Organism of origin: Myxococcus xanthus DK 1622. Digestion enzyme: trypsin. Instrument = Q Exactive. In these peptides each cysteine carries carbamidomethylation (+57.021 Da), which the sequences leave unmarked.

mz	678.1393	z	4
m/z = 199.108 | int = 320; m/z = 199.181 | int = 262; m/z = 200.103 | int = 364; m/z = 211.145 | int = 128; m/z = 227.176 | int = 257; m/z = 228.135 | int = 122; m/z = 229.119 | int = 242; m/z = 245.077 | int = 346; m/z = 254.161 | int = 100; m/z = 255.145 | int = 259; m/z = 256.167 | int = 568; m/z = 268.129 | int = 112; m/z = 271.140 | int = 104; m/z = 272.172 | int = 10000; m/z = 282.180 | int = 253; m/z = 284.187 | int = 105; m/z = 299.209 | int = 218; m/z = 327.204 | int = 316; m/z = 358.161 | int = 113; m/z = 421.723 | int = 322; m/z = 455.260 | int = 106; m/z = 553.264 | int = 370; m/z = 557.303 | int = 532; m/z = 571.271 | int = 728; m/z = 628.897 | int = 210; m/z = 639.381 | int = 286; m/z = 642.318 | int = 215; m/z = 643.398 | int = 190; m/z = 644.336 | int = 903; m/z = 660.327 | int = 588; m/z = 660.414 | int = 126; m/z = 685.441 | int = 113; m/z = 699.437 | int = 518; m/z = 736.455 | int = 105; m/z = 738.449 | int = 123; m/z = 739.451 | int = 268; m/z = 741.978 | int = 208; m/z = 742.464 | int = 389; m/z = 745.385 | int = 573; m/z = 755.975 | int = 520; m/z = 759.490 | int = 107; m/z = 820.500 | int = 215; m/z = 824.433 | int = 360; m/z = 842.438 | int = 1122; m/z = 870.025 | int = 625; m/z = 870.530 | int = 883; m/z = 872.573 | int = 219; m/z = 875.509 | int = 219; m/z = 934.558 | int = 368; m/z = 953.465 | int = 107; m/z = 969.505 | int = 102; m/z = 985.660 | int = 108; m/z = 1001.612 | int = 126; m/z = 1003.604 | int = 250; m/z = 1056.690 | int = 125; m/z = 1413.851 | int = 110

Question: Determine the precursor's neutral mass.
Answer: Computed: 2708.528 Da. Method: (m/z − 1.00728) × 4.

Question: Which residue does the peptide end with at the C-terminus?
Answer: That is arginine (R).

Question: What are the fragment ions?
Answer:
* 272.172 = y2+ +PR
* 557.303 = y5+ +GLD
* 644.336 = y6+ +S
* 745.385 = y7+ +T
* 842.438 = y8+ +P
* 421.723 = y8++
* 256.167 = b3+ +VGV
* 327.204 = b4+ +A
* 455.260 = b5+ +Q
* 639.381 = b7+ +AL
* 738.449 = b8+ +V
* 875.509 = b9+ +H
* 1003.604 = b10+ +K
* 699.437 = b14++
* 755.975 = b15++ +I
* 870.025 = b17++ +LD
* 934.558 = b18++ +E
* 254.161 = y2-H2O+
* 255.145 = y2-NH3+
* 824.433 = y8-H2O+
* 953.465 = y9-H2O+
* 299.209 = a4+
* 199.108 = int PT
* 199.181 = int LL-CO
* 200.103 = int AQ
* 227.176 = int LL
* 228.135 = int GVA
* 229.119 = int LD
* 245.077 = int DE
* 271.140 = int AQA
* 282.180 = int PAL
* 358.161 = int LDE
* 571.271 = int PTSGLD
* 870.530 = b17++ isotope

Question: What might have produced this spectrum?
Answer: VGVAQALVHKPALLILDEPTSGLDPR
Match probability: 99%
Runners-up: none found

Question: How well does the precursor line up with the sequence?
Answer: Against the calculated m/z of 678.1379, the error is +2.1 ppm.

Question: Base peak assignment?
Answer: Identity of m/z 272.172: y2+ - the last 2 residues (PR), charge 1+.

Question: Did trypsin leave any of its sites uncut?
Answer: Missed sites: 0.